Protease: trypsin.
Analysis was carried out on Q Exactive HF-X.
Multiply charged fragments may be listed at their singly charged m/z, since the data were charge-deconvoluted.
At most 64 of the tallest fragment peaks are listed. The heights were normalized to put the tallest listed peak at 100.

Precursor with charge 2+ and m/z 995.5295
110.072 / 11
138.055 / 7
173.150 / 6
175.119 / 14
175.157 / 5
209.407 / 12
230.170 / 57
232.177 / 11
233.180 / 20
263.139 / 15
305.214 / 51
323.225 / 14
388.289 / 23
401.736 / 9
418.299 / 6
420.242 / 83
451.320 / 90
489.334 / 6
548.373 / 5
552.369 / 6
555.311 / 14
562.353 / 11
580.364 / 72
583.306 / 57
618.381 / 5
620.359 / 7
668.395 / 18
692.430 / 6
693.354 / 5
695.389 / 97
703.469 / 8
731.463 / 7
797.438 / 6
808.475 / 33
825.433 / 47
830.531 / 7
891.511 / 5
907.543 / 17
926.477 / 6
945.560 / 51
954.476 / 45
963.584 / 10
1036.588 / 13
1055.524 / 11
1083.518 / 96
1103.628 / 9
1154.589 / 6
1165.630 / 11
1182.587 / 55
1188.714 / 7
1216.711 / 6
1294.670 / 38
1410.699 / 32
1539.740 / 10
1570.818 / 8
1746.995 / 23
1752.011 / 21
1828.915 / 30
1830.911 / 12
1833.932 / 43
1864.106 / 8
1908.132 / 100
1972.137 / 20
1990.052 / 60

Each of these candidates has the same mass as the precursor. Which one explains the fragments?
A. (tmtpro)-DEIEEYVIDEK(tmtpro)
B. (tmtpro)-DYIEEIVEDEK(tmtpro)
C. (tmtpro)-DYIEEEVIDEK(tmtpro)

C

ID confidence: 99%
Ion assignments:
451.320 → y1
580.364 → y2
695.389 → y3
808.475 → y4
907.543 → y5
1036.588 → y6
1165.630 → y7
1294.670 → y8
1570.818 → y10
420.242 → b1
583.306 → b2
825.433 → b4
954.476 → b5
1083.518 → b6
1182.587 → b7
1410.699 → b9
1539.740 → b10
562.353 → y2-H2O
555.311 → a2
668.395 → a3
797.438 → a4
926.477 → a5
1055.524 → a6
1154.589 → a7
1990.052 → prec
305.214 → whole tag